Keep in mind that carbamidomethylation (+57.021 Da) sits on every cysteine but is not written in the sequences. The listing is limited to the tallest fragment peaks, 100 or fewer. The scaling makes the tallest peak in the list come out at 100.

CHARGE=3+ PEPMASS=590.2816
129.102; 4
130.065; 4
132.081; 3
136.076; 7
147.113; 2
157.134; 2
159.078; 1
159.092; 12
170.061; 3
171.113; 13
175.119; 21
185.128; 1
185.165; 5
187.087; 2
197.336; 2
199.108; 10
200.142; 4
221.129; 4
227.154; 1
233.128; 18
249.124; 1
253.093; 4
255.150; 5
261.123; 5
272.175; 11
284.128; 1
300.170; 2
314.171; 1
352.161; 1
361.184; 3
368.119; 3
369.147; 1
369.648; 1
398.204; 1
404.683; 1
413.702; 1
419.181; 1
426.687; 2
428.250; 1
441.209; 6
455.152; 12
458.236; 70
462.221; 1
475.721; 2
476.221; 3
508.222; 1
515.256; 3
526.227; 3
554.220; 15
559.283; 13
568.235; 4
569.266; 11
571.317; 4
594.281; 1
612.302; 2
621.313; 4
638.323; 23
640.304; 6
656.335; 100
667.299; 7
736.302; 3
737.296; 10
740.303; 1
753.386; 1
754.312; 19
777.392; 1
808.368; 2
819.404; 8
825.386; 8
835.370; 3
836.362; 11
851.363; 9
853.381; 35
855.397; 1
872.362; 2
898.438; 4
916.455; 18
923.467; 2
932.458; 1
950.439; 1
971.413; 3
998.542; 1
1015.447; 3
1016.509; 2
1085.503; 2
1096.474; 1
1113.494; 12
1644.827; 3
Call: WLSDHDVPYPTPADR (prob. 0.99)
Mods: none; Precursor mass error: +0.7 ppm; Share of listed intensity explained: 72%; Bond coverage: 9 of 14; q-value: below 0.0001; Protein: MSC1 protein (SMACR_07332, A0A8S8ZCX6); Location: 39-53; Species: Sordaria macrospora; Order taken from the database: W1-L2, S3-D6, A13-D14
Ion assignments: Y immonium (136.076), W immonium (159.092), internal-PT-CO (171.113), y1 (175.119), internal-PT (199.108), internal-PY-CO (233.128), internal-DH (253.093), internal-PY (261.123), a2 (272.175), b2 (300.170), internal-HDV (352.161), y3 (361.184), internal-DHD (368.119), y4-NH3 (441.209), internal-SDHD (455.152), y4 (458.236), b8++ (475.721), y5 (559.283), y6-H2O (638.323), y6 (656.335), b6-H2O (736.302), b6 (754.312), y7 (819.404), a7 (825.386), b7-H2O (835.370), b7 (853.381), y8-H2O (898.438), y8 (916.455), b8 (950.439), a9 (1085.503), b9 (1113.494)

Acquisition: The sample derives from Sordaria macrospora. The sample: strain: R19027 (wild type); genotype: wild type; genome: PRJNA391581; material: mycelium; time: 7 days; medium: BMM liquid medium; method: trypsin digestion, pH 8. Enzyme: trypsin.